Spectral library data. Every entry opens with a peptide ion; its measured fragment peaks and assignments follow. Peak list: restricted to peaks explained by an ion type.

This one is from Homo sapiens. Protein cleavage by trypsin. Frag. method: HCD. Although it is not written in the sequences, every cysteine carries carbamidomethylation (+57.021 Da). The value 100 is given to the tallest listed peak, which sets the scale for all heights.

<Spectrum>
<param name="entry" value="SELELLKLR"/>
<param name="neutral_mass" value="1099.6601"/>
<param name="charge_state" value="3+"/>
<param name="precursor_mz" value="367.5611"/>
<masses>158.093 175.119 189.087 199.071 199.181 200.139 208.653 215.139 217.082 225.124 227.175 242.186 243.134 265.194 271.177 288.203 321.737 330.165 354.166 355.269 356.218 372.176 377.253 386.258 399.271 416.298 442.800 459.209 468.353 498.316 507.321 512.359 529.382 625.440 642.466 753.498 771.509</masses>
<heights>2 24 66 2 6 2 2 63 25 8 2 5 55 5 3 27 27 2 9 1 10 3 32 21 6 63 54 2 2 26 6 4 79 5 100 6 53</heights>
<annotation>"y1-NH3" "y1" "a2" "b2-H2O" "int. LL-CO" "y3-NH3^2" "y3^2" "int. EL-CO" "b2" "int. EL-H2O" "int. LL" "int. LK" "int. EL" "y4^2" "y2-NH3" "y2" "y5^2" "b3" "int. ELE-H2O" "int. LLK" "int. LEL" "int. ELE" "y6-H2O^2" "y6^2" "y3-NH3" "y3" "y7^2" "b4" "int. LLKL" "y8-H2O^2" "y8^2" "y4-NH3" "y4" "y5-NH3" "y5" "y6-H2O" "y6"</annotation>
</Spectrum>
Conf.: secure, 99%

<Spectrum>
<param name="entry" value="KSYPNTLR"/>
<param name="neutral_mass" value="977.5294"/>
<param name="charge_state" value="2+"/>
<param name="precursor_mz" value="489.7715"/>
<masses>136.075 175.119 198.123 199.107 216.134 300.675 361.185 379.199 382.210 426.234 480.766 481.259 503.291 583.320 600.346 763.408 832.428 833.419 850.440</masses>
<heights>13 14 8 2 8 7 4 6 2 2 4 19 3 3 88 43 3 4 100</heights>
<annotation>"Imm-Y" "y1" "b2-H2O" "b2-NH3" "b2" "y5^2" "b3-H2O" "b3" "y6^2" "int. PNTL" "precursor-H2O^2" "precursor-NH3^2" "y4" "y5-NH3" "y5" "y6" "y7-H2O" "y7-NH3" "y7"</annotation>
</Spectrum>
Conf.: secure, 99%

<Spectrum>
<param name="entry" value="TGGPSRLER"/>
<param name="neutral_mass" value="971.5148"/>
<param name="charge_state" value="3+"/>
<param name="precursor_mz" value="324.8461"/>
<masses>112.087 115.051 131.082 141.066 159.077 175.119 198.088 253.149 318.842 330.693 370.706 379.219 398.725 399.217 407.730 417.246 427.235 427.727 436.241 643.353 669.370</masses>
<heights>1 2 7 1 7 9 1 2 2 2 4 15 1 4 37 2 2 3 100 2 1</heights>
<annotation>"Imm-R-NH3" "int. GG" "a2" "b2-H2O" "b2" "y1" "b3-H2O" "y6^3" "precursor-H2O^3" "y5^2" "y6-NH3^2" "y6^2" "y7-H2O^2" "y7-NH3^2" "y7^2" "y3" "y8-H2O^2" "y8-NH3^2" "y8^2" "y5-NH3" "b7"</annotation>
</Spectrum>
Conf.: secure, 99%